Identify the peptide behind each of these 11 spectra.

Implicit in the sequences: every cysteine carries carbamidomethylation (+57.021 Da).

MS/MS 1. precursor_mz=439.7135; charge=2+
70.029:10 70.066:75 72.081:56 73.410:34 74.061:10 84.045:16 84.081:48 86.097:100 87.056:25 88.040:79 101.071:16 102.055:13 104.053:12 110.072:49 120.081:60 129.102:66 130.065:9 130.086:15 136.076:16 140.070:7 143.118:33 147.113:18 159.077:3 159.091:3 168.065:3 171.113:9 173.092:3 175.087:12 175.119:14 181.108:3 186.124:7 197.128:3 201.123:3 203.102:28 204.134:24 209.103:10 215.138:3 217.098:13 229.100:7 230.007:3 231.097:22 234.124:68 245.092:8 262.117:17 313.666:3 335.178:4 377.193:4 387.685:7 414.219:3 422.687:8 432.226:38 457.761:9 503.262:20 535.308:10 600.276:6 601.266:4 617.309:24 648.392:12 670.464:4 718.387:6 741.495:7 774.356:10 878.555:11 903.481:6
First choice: NFNAPMGK, probability 99%
Calculated monoisotopic mass: 877.4116 Da | Matched intensity: 44% | Source protein: Succinyl-CoA:3-ketoacid-coenzyme A transferase (NEMVEDRAFT_v1g180278, A7RNT1) | Order taken from the database: N1-F2
Identified fragments:
m/z 70.066: immonium P
m/z 84.081: immonium K-NH3
m/z 87.056: a1
m/z 104.053: immonium M
m/z 120.081: immonium F
m/z 129.102: y1-H2O
m/z 130.086: y1-NH3
m/z 147.113: y1
m/z 186.124: y2-H2O
m/z 204.134: y2
m/z 234.124: a2
m/z 245.092: b2-NH3
m/z 262.117: b2
m/z 335.178: y3
m/z 414.219: y4-H2O
m/z 432.226: y4
m/z 503.262: y5
m/z 600.276: y6-NH3
m/z 617.309: y6

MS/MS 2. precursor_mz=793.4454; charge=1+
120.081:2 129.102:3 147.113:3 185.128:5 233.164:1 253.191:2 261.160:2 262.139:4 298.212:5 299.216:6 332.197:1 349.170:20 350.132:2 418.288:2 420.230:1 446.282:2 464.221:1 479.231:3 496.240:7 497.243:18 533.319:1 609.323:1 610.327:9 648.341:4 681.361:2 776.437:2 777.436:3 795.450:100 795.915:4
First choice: LAIFSDK, probability 98%
Calculated monoisotopic mass: 792.4382 Da | Matched intensity: 24% | Source protein: Vitellogenin (NEMVEDRAFT_v1g205229, A7S177) | Order taken from the database: L1-A2
Identified fragments:
m/z 120.081: immonium F
m/z 129.102: y1-H2O
m/z 147.113: y1
m/z 185.128: b2
m/z 262.139: y2
m/z 298.212: b3
m/z 332.197: internal-AIF
m/z 349.170: y3
m/z 350.132: internal-FSD
m/z 496.240: y4
m/z 609.323: y5

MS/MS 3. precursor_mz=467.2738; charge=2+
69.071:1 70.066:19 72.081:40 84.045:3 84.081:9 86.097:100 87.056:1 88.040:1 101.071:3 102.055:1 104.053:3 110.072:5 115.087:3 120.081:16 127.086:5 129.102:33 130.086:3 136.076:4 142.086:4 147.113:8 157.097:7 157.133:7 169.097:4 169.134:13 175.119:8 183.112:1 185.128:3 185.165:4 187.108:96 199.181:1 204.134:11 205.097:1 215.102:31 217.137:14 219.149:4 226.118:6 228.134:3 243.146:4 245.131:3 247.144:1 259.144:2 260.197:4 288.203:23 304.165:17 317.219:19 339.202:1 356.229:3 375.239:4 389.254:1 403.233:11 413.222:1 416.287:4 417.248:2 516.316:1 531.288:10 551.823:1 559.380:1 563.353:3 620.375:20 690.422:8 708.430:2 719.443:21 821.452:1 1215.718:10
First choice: DVVGFVIGK, probability 99%
Calculated monoisotopic mass: 932.5331 Da | Matched intensity: 70% | Source protein: K Homology domain-containing protein (NEMVEDRAFT_v1g244532, A7SDL7) | Order taken from the database: D1-V2
Identified fragments:
m/z 72.081: immonium V
m/z 84.081: immonium K-NH3
m/z 86.097: immonium L/I
m/z 88.040: a1
m/z 120.081: immonium F
m/z 129.102: y1-H2O
m/z 130.086: y1-NH3
m/z 147.113: y1
m/z 157.097: internal-VG
m/z 187.108: a2
m/z 204.134: y2
m/z 205.097: internal-GF
m/z 215.102: b2
m/z 219.149: internal-FV-CO
m/z 247.144: internal-FV
m/z 304.165: internal-VGF
m/z 317.219: y3
m/z 403.233: internal-VVGF
m/z 416.287: y4
m/z 417.248: internal-GFVI
m/z 563.353: y5
m/z 620.375: y6
m/z 719.443: y7

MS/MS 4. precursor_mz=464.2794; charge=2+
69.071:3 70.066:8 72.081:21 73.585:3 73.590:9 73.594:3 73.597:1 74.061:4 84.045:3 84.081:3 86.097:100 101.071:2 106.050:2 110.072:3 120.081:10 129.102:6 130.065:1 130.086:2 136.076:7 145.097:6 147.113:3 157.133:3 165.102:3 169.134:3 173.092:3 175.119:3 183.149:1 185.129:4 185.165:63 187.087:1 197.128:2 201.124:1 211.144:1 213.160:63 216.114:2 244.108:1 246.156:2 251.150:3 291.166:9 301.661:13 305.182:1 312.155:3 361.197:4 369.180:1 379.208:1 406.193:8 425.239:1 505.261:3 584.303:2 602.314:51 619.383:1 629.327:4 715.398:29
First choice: IVIPVDGSK, probability 99%
Calculated monoisotopic mass: 926.5437 Da | Matched intensity: 81% | Source protein: UspA domain-containing protein (NEMVEDRAFT_v1g240837, A7RUT2) | Order taken from the database: I1-V2, G7-S8
Identified fragments:
m/z 70.066: immonium P
m/z 72.081: immonium V
m/z 84.081: immonium K-NH3
m/z 86.097: immonium L/I
m/z 129.102: y1-H2O
m/z 130.086: y1-NH3
m/z 147.113: y1
m/z 169.134: internal-PV-CO
m/z 183.149: internal-IP-CO
m/z 185.165: a2
m/z 197.128: internal-PV
m/z 211.144: internal-IP
m/z 213.160: b2
m/z 291.166: y3
m/z 301.661: y6++
m/z 312.155: internal-PVD
m/z 369.180: internal-PVDG
m/z 406.193: y4
m/z 425.239: internal-IPVD
m/z 505.261: y5
m/z 584.303: y6-H2O
m/z 602.314: y6
m/z 619.383: b6-H2O
m/z 715.398: y7

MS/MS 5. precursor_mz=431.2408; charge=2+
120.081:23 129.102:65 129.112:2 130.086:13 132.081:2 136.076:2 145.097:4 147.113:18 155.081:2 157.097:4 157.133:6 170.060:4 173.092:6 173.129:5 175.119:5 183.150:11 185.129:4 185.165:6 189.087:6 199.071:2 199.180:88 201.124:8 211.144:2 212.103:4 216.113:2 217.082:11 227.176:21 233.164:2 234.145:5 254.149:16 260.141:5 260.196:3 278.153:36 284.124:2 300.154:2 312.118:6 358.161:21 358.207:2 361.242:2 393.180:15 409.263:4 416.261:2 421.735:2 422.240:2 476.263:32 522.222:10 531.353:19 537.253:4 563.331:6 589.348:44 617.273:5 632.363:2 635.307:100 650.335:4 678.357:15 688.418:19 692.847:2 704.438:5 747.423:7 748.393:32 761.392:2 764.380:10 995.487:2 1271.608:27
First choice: LILEDMK, probability 99%
Calculated monoisotopic mass: 860.4677 Da | Matched intensity: 53% | Source protein: 26S proteasome regulatory subunit RPN3 (NEMVEDRAFT_v1g233482, A7SQQ7) | Order taken from the database: none
Identified fragments:
m/z 129.102: y1-H2O
m/z 130.086: y1-NH3
m/z 147.113: y1
m/z 199.180: a2
m/z 227.176: b2
m/z 260.141: y2-H2O
m/z 278.153: y2
m/z 358.161: internal-LED
m/z 393.180: y3
m/z 422.240: prec-H2O++
m/z 522.222: y4
m/z 635.307: y5
m/z 748.393: y6

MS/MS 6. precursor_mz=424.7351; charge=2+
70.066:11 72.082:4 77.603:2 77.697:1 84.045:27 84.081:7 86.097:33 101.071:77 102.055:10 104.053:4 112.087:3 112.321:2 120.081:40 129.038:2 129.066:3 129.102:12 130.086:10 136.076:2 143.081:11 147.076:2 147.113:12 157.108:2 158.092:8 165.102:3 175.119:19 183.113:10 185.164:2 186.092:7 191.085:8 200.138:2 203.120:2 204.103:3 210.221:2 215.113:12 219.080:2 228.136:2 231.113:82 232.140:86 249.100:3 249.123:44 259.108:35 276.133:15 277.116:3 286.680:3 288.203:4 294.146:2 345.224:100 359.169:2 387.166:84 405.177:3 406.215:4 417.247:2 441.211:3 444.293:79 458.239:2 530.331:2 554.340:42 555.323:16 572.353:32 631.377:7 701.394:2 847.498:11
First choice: EFQVIGR, probability 95%
Calculated monoisotopic mass: 847.4552 Da | Matched intensity: 72% | Source protein: 60S ribosomal protein L18a (NEMVEDRAFT_v1g163400, A7RW50) | Order taken from the database: E1-F2
Identified fragments:
m/z 72.082: immonium V
m/z 84.045: immonium E-H2O
m/z 86.097: immonium L/I
m/z 101.071: immonium Q
m/z 102.055: a1
m/z 112.087: immonium R-NH3
m/z 120.081: immonium F
m/z 157.108: y1-H2O
m/z 158.092: y1-NH3
m/z 175.119: y1
m/z 200.138: internal-QV-CO
m/z 215.113: y2-NH3
m/z 228.136: internal-QV
m/z 232.140: y2
m/z 249.123: a2
m/z 259.108: b2-H2O
m/z 276.133: internal-FQ
m/z 277.116: b2
m/z 286.680: y5++
m/z 345.224: y3
m/z 387.166: b3-H2O
m/z 405.177: b3
m/z 444.293: y4
m/z 555.323: y5-NH3
m/z 572.353: y5

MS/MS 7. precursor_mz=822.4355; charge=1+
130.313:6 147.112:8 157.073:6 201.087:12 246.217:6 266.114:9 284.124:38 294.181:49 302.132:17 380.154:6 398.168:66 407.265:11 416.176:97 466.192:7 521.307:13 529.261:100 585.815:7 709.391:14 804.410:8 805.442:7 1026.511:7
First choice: [Acetyl]-ASTNLFK, probability 99%
Calculated monoisotopic mass: 821.4283 Da | Matched intensity: 78% | Source protein: Aspartate aminotransferase (NEMVEDRAFT_v1g246662, A7SPW2) | Order taken from the database: none
Identified fragments:
m/z 147.112: y1
m/z 201.087: b2
m/z 294.181: y2
m/z 302.132: b3
m/z 398.168: b4-H2O
m/z 407.265: y3
m/z 416.176: b4
m/z 521.307: y4
m/z 529.261: b5
m/z 709.391: y6

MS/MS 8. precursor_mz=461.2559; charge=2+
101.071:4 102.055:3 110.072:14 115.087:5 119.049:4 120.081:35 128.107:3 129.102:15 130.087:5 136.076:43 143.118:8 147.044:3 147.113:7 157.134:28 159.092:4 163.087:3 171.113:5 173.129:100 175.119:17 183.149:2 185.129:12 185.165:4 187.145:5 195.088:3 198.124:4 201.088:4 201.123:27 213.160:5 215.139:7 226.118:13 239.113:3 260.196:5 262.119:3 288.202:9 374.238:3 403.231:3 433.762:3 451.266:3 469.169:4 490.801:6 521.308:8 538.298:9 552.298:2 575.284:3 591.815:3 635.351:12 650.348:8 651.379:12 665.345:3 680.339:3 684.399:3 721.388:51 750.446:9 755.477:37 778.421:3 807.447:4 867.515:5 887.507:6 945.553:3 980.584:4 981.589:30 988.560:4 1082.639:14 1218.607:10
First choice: SLAEFNLK, probability 99%
Calculated monoisotopic mass: 920.4967 Da | Matched intensity: 39% | Source protein: VPS37 C-terminal domain-containing protein (NEMVEDRAFT_v1g233669, A7SWG3) | Order taken from the database: S1-L2
Identified fragments:
m/z 102.055: immonium E
m/z 120.081: immonium F
m/z 129.102: y1-H2O
m/z 130.087: y1-NH3
m/z 147.113: y1
m/z 173.129: a2
m/z 201.123: b2
m/z 260.196: y2
m/z 374.238: y3
m/z 521.308: y4
m/z 650.348: y5
m/z 721.388: y6

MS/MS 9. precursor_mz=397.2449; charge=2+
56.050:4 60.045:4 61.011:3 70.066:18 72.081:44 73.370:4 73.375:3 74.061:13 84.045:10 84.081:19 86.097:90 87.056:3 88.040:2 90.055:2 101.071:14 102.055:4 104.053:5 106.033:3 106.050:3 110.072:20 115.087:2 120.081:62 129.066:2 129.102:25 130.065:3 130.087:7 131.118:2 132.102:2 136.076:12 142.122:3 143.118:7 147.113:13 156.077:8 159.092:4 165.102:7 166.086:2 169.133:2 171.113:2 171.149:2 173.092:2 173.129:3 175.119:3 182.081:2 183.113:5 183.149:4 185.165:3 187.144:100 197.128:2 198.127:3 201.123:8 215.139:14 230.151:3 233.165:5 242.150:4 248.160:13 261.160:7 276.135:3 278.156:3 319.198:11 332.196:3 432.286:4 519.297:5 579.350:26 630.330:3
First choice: TIFLATK, probability 95%
Calculated monoisotopic mass: 792.4745 Da | Matched intensity: 62% | Source protein: Pyrroline-5-carboxylate reductase (NEMVEDRAFT_v1g160797, A7RN43) | Order taken from the database: T1-I2
Identified fragments:
m/z 74.061: a1
m/z 84.081: immonium K-NH3
m/z 86.097: immonium L/I
m/z 120.081: immonium F
m/z 129.102: y1-H2O
m/z 130.087: y1-NH3
m/z 147.113: y1
m/z 173.092: internal-AT
m/z 187.144: a2
m/z 197.128: b2-H2O
m/z 215.139: b2
m/z 230.151: y2-H2O
m/z 233.165: internal-IF-CO
m/z 248.160: y2
m/z 261.160: internal-IF
m/z 319.198: y3
m/z 332.196: internal-FLA
m/z 432.286: y4
m/z 579.350: y5

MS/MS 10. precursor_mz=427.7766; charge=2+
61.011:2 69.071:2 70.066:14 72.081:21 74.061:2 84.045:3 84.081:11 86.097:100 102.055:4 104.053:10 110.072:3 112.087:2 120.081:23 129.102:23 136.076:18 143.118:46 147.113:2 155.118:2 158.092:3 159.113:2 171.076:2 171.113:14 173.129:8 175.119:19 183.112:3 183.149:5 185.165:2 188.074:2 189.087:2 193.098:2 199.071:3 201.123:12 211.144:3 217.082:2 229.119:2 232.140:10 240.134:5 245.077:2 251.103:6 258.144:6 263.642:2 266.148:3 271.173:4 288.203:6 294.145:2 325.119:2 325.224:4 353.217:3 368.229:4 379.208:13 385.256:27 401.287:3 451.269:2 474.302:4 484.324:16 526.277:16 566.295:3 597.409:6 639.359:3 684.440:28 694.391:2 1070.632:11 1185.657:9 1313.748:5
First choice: GLSLVPLR, probability 99%
Calculated monoisotopic mass: 853.5385 Da | Matched intensity: 61% | Order taken from the database: G1-L2
Identified fragments:
m/z 70.066: immonium P
m/z 72.081: immonium V
m/z 86.097: immonium L/I
m/z 112.087: immonium R-NH3
m/z 143.118: a2
m/z 158.092: y1-NH3
m/z 171.113: b2
m/z 173.129: internal-LS-CO
m/z 175.119: y1
m/z 183.112: internal-LS-H2O
m/z 183.149: internal-PL-CO
m/z 201.123: internal-LS
m/z 211.144: internal-PL
m/z 240.134: b3-H2O
m/z 258.144: b3
m/z 271.173: y2-NH3
m/z 288.203: y2
m/z 353.217: b4-H2O
m/z 368.229: y3-NH3
m/z 385.256: y3
m/z 484.324: y4
m/z 597.409: y5
m/z 684.440: y6

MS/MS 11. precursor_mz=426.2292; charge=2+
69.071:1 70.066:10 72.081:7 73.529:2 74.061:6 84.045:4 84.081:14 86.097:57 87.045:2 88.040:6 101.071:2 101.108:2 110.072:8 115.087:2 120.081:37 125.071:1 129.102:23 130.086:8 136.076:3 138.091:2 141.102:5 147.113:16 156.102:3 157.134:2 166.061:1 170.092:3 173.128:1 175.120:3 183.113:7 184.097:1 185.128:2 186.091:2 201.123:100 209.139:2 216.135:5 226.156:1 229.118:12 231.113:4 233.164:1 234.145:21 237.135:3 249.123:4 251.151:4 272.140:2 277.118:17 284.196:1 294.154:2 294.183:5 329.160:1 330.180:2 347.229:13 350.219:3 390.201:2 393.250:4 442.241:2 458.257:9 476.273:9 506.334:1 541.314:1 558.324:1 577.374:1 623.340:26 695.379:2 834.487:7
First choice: DLFEISK, probability 95%
Calculated monoisotopic mass: 850.4436 Da | Matched intensity: 75% | Source protein: Trimethyllysine dioxygenase, mitochondrial (NEMVEDRAFT_v1g122521, A7SLB9) | Order taken from the database: D1-L2
Identified fragments:
m/z 84.045: immonium E-H2O
m/z 84.081: immonium K-NH3
m/z 86.097: immonium L/I
m/z 88.040: a1
m/z 101.108: immonium K
m/z 120.081: immonium F
m/z 129.102: y1-H2O
m/z 130.086: y1-NH3
m/z 147.113: y1
m/z 201.123: a2
m/z 216.135: y2-H2O
m/z 229.118: b2
m/z 234.145: y2
m/z 249.123: internal-FE-CO
m/z 277.118: internal-FE
m/z 347.229: y3
m/z 390.201: internal-LFE
m/z 458.257: y4-H2O
m/z 476.273: y4
m/z 623.340: y5

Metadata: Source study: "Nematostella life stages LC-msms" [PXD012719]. This one is from Nematostella vectensis. Cleavage enzyme: trypsin. Measurements were performed with Q Exactive as the instrument. Charge deconvolution was applied to those fragments whose charge was readable.